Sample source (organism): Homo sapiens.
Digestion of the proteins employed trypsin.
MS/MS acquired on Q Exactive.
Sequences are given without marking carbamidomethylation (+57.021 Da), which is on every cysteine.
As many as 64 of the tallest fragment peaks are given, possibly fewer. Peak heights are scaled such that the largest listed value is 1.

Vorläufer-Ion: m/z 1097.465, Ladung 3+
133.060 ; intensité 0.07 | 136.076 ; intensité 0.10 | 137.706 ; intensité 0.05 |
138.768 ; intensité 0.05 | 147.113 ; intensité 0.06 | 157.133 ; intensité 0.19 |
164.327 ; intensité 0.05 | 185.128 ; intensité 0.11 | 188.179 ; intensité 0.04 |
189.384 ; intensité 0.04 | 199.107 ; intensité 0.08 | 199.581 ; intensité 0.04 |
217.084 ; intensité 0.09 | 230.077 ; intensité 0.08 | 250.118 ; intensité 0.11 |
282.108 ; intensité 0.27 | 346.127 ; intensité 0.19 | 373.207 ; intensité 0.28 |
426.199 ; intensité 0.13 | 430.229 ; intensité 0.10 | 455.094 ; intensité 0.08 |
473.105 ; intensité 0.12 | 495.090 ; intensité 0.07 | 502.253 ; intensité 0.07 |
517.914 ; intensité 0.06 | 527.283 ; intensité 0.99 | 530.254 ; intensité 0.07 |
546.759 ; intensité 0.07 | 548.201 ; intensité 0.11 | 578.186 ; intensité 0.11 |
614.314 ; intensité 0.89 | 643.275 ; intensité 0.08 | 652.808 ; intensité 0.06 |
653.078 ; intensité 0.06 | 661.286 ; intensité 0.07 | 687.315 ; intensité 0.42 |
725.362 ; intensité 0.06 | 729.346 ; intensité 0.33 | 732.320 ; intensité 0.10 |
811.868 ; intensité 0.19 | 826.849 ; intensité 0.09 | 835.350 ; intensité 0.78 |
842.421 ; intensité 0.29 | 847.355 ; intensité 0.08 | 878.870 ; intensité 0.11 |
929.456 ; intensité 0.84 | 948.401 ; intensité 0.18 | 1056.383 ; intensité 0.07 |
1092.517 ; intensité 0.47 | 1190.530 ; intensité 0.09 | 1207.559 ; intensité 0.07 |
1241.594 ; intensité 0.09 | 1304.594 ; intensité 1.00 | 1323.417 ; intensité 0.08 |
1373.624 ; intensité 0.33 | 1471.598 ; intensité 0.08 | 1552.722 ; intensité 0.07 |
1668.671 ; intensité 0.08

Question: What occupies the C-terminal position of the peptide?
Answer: K = lysine.

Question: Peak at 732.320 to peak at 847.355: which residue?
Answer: Measured gap 115.035 versus residue mass 115.027: a match to aspartate (D).

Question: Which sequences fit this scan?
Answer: ALSEEMADTLEEGSASPTS(ph)PDYSLDSPGPEK
ID confidence: very high, 99%

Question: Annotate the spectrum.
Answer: Imm-Y at 136.076; y1 at 147.113; a2 at 157.133; b2 at 185.128; internal-PT at 199.107; internal-SE at 217.084; internal-SEE at 346.127; y3 at 373.207; y4 at 430.229; a5 at 502.253; y5 at 527.283; b5 at 530.254; y10^2 at 546.759; internal-PTS(ph)PD at 578.186; y6 at 614.314; b6-H2O at 643.275; y12^2 at 652.808; b6 at 661.286; y13-H3PO4^2 at 687.315; y7 at 729.346; b7 at 732.320; y15-NH3^2 at 826.849; y15^2 at 835.350; y8 at 842.421; b8 at 847.355; y16^2 at 878.870; y9 at 929.456; b9 at 948.401; y10 at 1092.517; b11 at 1190.530; y11 at 1207.559; y12 at 1304.594; y13-H3PO4 at 1373.624; y13 at 1471.598